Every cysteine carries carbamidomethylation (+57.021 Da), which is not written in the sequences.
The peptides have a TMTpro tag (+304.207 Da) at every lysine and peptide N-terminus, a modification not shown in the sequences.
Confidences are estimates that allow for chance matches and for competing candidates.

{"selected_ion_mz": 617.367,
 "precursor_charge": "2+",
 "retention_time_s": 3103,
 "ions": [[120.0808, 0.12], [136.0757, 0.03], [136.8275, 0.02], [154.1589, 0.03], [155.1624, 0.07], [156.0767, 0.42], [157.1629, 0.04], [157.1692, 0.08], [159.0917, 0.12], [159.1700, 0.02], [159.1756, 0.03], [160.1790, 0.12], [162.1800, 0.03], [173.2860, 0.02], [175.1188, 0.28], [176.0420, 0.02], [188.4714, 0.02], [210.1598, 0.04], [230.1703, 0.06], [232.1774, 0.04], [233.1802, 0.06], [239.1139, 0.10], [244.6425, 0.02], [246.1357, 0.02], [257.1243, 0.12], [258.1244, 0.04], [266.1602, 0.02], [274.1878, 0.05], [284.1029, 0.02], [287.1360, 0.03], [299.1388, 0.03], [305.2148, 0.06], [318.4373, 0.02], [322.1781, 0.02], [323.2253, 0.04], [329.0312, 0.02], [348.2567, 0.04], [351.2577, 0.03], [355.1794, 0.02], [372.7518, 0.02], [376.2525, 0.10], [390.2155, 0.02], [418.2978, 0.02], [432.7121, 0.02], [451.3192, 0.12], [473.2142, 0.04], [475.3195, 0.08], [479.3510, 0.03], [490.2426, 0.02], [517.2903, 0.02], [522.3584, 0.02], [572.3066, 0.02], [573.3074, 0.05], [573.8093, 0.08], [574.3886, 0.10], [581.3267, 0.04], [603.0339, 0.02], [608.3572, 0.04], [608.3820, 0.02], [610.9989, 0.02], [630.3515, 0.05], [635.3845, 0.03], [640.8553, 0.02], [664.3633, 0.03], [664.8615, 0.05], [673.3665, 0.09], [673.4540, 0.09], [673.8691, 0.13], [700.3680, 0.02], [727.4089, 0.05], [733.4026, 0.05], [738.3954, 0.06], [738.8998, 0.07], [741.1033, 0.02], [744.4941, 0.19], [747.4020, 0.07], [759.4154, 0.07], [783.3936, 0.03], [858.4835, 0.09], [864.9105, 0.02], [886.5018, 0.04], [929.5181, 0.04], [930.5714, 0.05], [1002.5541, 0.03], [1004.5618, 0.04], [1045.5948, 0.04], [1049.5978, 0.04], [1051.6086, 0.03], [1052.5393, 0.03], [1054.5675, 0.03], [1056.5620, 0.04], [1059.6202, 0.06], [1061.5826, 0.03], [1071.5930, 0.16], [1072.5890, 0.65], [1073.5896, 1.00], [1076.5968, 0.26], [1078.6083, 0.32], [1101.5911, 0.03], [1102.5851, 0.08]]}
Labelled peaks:
- y1, 175.1188
- b5, 744.4941
- imm. W, 159.0917
- b3, 574.3886
- b1, 376.2525
- b4, 673.4540
- y7, 858.4835
- b2, 475.3195
- y6, 759.4154
- tag ion, 305.2148
- b7, 1059.6202
- b6, 930.5714
- parent-H2O++, 608.3572
- y3-NH3, 473.2142
- a1, 348.2567
- y2-NH3, 287.1360
- y3, 490.2426
Proposed sequence: AVVVAWER [confident, 98%]
PTMs: only the fixed ones; Chemical formula: C51[13C]7H93N13[15N]2O14; Explained intensity: 19%; Bonds covered: 7 of 7; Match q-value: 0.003; Precursor neutral mass: 1232.719 Da; Residues the ladder does not order: none

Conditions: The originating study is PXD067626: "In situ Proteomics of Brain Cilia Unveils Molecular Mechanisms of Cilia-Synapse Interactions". Derived from Mus musculus. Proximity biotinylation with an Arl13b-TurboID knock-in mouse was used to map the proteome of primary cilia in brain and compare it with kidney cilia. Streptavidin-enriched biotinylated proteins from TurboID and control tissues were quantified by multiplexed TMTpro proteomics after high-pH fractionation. Recorded for this sample: extract: streptavidin-enriched biotinylated proteins; fraction: fraction 8. Proteolysis: trypsin. The fragmentation method was HCD.